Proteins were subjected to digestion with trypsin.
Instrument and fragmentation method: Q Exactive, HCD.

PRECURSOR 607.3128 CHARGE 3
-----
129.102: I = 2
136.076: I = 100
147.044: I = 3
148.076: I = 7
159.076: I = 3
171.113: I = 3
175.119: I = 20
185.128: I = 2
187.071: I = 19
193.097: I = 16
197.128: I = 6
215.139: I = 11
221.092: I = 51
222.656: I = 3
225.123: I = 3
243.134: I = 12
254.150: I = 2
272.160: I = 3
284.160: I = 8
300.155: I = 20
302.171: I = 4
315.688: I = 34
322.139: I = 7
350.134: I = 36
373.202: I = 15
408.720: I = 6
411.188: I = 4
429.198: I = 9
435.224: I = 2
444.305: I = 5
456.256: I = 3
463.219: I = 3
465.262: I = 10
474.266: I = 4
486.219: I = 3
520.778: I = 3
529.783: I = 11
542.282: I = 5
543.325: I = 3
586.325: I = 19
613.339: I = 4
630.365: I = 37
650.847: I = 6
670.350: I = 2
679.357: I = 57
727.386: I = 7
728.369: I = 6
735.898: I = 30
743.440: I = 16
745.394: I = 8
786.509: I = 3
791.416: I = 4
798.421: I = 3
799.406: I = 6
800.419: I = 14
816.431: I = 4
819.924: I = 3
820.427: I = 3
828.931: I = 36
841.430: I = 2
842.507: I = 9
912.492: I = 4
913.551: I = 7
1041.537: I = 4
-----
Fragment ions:
m/z 175.119: y(1) +R
m/z 444.305: y(3) +IR
m/z 222.656: y(3)²⁺
m/z 630.365: y(5) +GE
m/z 315.688: y(5)²⁺
m/z 745.394: y(6) +N[Deamidated]
m/z 373.202: y(6)²⁺
m/z 816.431: y(7) +A
m/z 408.720: y(7)²⁺
m/z 465.262: y(8)²⁺ +L
m/z 529.783: y(9)²⁺ +E
m/z 586.325: y(10)²⁺ +I
m/z 650.847: y(11)²⁺ +E
m/z 679.357: y(12)²⁺ +G
m/z 735.898: y(13)²⁺ +L
m/z 800.419: y(14)²⁺ +E
m/z 828.931: y(15)²⁺ +G
m/z 221.092: b(2) +YG
m/z 350.134: b(3) +E
m/z 463.219: b(4) +L
m/z 613.339: y(5)-NH3
m/z 727.386: y(6)-H2O
m/z 728.369: y(6)-NH3
m/z 798.421: y(7)-H2O
m/z 799.406: y(7)-NH3
m/z 912.492: y(8)-NH3
m/z 456.256: y(8)-H2O²⁺
m/z 1041.537: y(9)-NH3
m/z 520.778: y(9)-H2O²⁺
m/z 670.350: y(12)-H2O²⁺
m/z 791.416: y(14)-H2O²⁺
m/z 819.924: y(15)-H2O²⁺
m/z 193.097: a(2)
m/z 322.139: a(3)
m/z 435.224: a(4)
m/z 159.076: internal GE-CO
m/z 171.113: internal LG
m/z 185.128: internal LA
m/z 187.071: internal GE
m/z 215.139: internal EL-CO
m/z 225.123: internal EL-H2O
m/z 243.134: internal EL
m/z 300.155: internal GEL
m/z 429.198: internal ELGE
m/z 136.076: immonium Y
m/z 820.427: y(15)-H2O²⁺+i
Proposed peptide: YGELGEIELAN[Deamidated]GEIRR, confident, 99%
Matched intensity: 88%; Backbone bonds with an ion: 13 of 15; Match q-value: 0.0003; Source protein: V-type ATP synthase beta chain (atpB, A3DHP1); Protein positions: 26-41; Protein's organism: Acetivibrio thermocellus; Neutral mass: 1818.917 Da; Residues whose order the peaks leave open: G12-E13, I14-R15